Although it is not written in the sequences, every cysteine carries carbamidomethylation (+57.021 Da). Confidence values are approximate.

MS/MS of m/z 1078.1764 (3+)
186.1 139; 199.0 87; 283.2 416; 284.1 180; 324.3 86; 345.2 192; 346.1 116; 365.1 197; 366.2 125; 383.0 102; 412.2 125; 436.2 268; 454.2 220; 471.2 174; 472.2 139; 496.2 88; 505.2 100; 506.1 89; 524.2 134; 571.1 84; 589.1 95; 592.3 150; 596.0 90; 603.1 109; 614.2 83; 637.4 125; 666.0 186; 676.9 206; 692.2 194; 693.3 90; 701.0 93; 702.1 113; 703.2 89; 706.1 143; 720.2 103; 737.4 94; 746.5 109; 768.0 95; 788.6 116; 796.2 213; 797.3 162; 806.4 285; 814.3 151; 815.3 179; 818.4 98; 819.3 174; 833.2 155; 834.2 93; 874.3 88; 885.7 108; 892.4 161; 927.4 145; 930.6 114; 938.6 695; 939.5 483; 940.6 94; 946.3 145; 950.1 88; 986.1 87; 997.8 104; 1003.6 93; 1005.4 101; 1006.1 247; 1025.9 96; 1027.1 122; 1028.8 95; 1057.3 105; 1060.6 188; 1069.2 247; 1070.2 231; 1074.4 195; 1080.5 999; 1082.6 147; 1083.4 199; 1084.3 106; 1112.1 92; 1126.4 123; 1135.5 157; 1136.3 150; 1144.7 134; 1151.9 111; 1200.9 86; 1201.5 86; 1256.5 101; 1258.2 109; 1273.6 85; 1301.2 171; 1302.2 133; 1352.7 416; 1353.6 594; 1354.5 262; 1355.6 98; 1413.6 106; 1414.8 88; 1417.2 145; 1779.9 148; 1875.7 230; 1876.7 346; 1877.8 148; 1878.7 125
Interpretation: unidentified

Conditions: The study's record names Homo sapiens and Human coronavirus OC43. Sample conditions: strain: HEK293; material: cells. Enzymatic digestion was performed using trypsin. Fragmentation: HCD; instrument: Orbitrap Fusion Lumos. MS2 resolution: low (0.5 m/z tolerance).